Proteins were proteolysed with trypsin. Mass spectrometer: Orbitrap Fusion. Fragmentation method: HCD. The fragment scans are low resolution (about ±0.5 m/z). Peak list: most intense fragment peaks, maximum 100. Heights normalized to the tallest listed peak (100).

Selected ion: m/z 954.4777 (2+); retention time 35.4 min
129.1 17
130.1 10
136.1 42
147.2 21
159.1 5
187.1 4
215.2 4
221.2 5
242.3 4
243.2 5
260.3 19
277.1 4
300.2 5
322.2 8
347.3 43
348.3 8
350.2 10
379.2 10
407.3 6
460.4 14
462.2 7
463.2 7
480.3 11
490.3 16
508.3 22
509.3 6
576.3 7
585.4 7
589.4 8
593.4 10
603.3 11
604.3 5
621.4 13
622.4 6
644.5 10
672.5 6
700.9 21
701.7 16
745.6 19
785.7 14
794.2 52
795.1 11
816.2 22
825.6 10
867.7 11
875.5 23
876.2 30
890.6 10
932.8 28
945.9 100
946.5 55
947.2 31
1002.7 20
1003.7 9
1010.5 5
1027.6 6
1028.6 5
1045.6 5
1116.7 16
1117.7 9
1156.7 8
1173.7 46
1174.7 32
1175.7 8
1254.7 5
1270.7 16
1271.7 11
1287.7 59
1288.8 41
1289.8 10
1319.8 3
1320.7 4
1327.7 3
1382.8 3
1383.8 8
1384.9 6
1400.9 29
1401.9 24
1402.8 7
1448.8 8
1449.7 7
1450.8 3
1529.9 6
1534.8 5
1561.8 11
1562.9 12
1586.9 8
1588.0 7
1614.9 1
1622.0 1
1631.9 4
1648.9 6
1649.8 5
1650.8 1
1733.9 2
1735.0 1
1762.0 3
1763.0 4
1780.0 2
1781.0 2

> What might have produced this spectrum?
TGYGELNGNAGEREISLK (very high, 99%)

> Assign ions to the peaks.
129.1 [y1-H2O], 136.1 [imm(Y)], 147.2 [y1], 159.1 [b2], 242.3 [y2-H2O], 243.2 [y2-NH3], 260.3 [y2], 322.2 [b3], 347.3 [y3], 379.2 [b4], 460.4 [y4], 480.3 [a5], 490.3 [b5-H2O], 508.3 [b5], 509.3 [b5 isotope], 589.4 [y5], 593.4 [a6], 603.3 [b6-H2O], 604.3 [b6-H2O isotope], 621.4 [b6], 622.4 [b6 isotope], 644.5 [y12^2], 700.9 [y13^2], 745.6 [y6], 794.2 [y15^2], 875.5 [y16^2], 945.9 [precursor-H2O^2], 1002.7 [y9], 1003.7 [y9 isotope], 1116.7 [y10], 1117.7 [y10 isotope], 1156.7 [y11-NH3], 1173.7 [y11], 1174.7 [y11 isotope], 1270.7 [y12-NH3], 1271.7 [y12-NH3 isotope], 1287.7 [y12], 1288.8 [y12 isotope], 1319.8 [b13], 1382.8 [y13-H2O], 1383.8 [y13-NH3], 1384.9 [y13-NH3 isotope], 1400.9 [y13], 1401.9 [y13 isotope], 1448.8 [b14], 1449.7 [b14 isotope], 1529.9 [y14], 1561.8 [b15], 1562.9 [b15 isotope], 1586.9 [y15], 1588.0 [y15 isotope], 1631.9 [b16-NH3], 1648.9 [b16], 1649.8 [b16 isotope], 1733.9 [a17], 1762.0 [b17]

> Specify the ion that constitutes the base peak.
The ion precursor-H2O^2 accounts for m/z 945.9: the whole peptide after loss of water.